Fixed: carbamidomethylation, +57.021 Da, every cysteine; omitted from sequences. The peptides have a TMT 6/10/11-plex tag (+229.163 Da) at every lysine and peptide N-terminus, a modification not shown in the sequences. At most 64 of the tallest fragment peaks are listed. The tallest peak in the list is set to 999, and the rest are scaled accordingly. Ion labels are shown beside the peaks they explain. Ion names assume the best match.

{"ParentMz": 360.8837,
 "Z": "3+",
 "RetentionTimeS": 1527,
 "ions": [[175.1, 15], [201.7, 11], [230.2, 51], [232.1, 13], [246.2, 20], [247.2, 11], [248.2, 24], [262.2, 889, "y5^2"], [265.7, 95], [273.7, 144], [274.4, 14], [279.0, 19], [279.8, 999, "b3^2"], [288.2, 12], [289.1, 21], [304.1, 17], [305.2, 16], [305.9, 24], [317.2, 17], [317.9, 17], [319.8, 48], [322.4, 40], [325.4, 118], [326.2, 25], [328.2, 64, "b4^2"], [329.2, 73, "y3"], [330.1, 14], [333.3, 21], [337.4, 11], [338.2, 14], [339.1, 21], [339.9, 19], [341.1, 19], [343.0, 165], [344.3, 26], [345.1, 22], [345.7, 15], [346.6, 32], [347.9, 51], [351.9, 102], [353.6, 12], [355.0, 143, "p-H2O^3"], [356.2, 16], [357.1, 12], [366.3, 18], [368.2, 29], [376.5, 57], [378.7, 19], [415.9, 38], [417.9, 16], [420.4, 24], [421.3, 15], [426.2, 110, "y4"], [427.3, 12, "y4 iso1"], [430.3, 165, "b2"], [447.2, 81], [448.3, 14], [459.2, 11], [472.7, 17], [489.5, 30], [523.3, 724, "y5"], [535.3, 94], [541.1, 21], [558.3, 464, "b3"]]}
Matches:
* SLQPPPGR	near certain, 99%
PTMs: only the fixed ones
Calculated mass: 1079.6290 Da
Precursor mass error: +0.2 ppm
Bond coverage: 4 of 7
From protein: Serine/threonine-protein kinase BRSK1 (Brsk1, Q5RJI5)
Measured neutral mass: 1079.629 Da
Residues the ladder does not order: S1-L2, P6-R8

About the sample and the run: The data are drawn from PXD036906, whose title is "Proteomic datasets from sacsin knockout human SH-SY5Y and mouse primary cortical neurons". Taxonomy: Mus musculus. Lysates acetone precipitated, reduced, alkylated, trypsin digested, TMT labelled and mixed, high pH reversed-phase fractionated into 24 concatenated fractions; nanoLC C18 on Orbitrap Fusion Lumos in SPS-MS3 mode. Peptides were generated by digestion with trypsin. Fragmentation mode: CID. The fragment scans are low resolution (about ±0.5 m/z).